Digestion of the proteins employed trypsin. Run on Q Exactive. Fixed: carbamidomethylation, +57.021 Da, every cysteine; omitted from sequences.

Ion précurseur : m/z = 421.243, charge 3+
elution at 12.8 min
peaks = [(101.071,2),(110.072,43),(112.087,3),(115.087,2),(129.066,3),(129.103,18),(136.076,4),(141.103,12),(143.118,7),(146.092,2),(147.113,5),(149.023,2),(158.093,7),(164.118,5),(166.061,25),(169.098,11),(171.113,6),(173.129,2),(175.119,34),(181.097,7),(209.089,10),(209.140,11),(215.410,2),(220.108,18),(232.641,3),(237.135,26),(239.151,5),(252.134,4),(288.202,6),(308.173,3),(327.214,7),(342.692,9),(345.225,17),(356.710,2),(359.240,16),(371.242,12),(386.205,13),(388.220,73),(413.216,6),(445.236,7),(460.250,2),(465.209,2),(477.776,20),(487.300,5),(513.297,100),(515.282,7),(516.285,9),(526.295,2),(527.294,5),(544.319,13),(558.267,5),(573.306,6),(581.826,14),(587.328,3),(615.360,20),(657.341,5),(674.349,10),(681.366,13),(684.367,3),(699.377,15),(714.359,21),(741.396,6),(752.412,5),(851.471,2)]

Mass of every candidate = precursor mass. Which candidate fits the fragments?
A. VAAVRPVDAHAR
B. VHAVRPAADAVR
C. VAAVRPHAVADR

Answer: B, VHAVRPAADAVR. Per candidate, the matched b and y ions number 3 for A, 9 for B and 5 for C.

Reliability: 0.99
Fragment assignments:
110.072: imm H
112.087: imm R-NH3
141.103: PA-CO internal
143.118: AV-CO internal
158.093: y1-NH3
169.098: PA internal
171.113: AV internal
175.119: y1
209.140: a2
237.135: b2
308.173: b3
327.214: y3-H2O
345.225: y3
388.220: y11³⁺
460.250: y4
477.776: y9²⁺
513.297: y10²⁺
573.306: y11-NH3²⁺
581.826: y11²⁺
681.366: y7-H2O
699.377: y7